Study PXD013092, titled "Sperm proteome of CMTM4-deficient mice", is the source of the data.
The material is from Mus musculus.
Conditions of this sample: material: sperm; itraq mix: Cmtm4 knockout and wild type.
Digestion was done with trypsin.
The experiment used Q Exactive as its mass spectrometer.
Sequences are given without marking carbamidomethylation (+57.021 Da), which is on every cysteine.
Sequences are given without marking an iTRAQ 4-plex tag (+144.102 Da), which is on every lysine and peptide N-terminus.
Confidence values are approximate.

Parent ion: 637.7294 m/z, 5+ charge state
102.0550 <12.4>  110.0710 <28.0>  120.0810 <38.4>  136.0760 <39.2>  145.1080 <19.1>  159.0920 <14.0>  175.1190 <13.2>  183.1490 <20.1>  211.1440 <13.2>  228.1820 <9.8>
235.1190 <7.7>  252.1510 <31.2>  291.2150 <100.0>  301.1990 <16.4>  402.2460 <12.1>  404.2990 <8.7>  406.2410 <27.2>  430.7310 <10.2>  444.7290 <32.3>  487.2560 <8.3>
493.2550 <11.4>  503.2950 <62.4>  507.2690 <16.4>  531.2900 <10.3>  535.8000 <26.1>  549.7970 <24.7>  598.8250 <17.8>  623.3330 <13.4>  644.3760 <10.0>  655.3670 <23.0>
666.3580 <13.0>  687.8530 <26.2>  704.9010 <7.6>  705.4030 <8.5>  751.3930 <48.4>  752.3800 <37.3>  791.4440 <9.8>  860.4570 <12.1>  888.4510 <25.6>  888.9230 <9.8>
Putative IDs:
1. FSQMLHPIFEEASDVIKEEYPDK (0.99)
Mods: only the fixed ones | Precursor mass error: -1.8 ppm | Explained intensity: 88% | Bond coverage: 15 of 22 | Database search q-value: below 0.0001 | Source protein: Endoplasmic reticulum resident protein 44 (Erp44, Q9D1Q6) | Precursor neutral mass: 3183.611 Da | Residues whose order the peaks leave open: F1-Q3, M4-L5, A12-D14, K17-E19
Assigned peaks: y1 at 291.22; y2 at 406.24; y3 at 503.30; y3++ at 252.15; y4 at 666.36; y7++ at 598.83; y8++ at 655.37; y9++ at 704.90; b3 at 507.27; b5 at 751.39; b6 at 888.45; b6++ at 444.73; b7++ at 493.26; b8++ at 549.80; b9++ at 623.33; b10++ at 687.85; b11++ at 752.38; b14++ at 888.92; a6 at 860.46; int. PI-CO at 183.15; int. PI at 211.14; int. HP at 235.12; int. KE at 402.25; int. PIFE at 487.26; int. KEE at 531.29; int. IKEE at 644.38; imm E at 102.06; imm H at 110.07; imm F at 120.08; imm Y at 136.08; whole tag at 145.11; y9++ 13C at 705.40